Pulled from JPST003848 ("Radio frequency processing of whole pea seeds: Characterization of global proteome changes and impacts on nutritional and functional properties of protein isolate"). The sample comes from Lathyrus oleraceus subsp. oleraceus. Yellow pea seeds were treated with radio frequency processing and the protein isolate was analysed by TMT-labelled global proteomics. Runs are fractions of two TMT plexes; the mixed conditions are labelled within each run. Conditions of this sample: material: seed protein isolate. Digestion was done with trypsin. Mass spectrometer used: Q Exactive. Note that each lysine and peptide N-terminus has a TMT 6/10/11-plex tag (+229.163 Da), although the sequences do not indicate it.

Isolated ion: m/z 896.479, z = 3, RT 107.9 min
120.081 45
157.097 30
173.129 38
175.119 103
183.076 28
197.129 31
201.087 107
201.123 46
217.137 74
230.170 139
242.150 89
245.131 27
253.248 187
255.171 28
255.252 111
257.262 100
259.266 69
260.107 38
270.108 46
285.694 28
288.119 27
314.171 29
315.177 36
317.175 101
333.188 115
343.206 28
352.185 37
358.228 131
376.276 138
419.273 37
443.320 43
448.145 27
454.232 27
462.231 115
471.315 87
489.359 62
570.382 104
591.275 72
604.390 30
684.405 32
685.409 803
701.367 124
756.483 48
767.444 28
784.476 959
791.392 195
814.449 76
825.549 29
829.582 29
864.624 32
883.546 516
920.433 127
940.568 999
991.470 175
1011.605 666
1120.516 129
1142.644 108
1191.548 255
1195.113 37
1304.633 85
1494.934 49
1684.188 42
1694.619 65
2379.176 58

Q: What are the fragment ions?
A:
- y1, 175.119
- y3, 333.188
- y4, 462.231
- y5, 591.275
- y7, 791.392
- y8, 920.433
- y9, 991.470
- y10, 1120.516
- y11, 1191.548
- y12, 1304.633
- b1, 358.228
- b2, 471.315
- b3, 570.382
- b4, 685.409
- b5, 784.476
- b6, 883.546
- b7, 940.568
- b8, 1011.605
- b9, 1142.644
- y3-H2O, 315.177
- b5-NH3, 767.444
- a2, 443.320
- a5, 756.483
- int VG, 157.097
- int SL-CO, 173.129
- int AE-H2O, 183.076
- int AE, 201.087
- int SL, 201.123
- int ML-CO, 217.137
- int LQ, 242.150
- int ML, 245.131
- int GAM, 260.107
- int AES-H2O, 270.108
- int AES, 288.119
- int VDV, 314.171
- whole tag, 230.170

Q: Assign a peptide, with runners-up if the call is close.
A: QIVDVVGAMLQIAEAESLEEGTR
Confidence in the match: high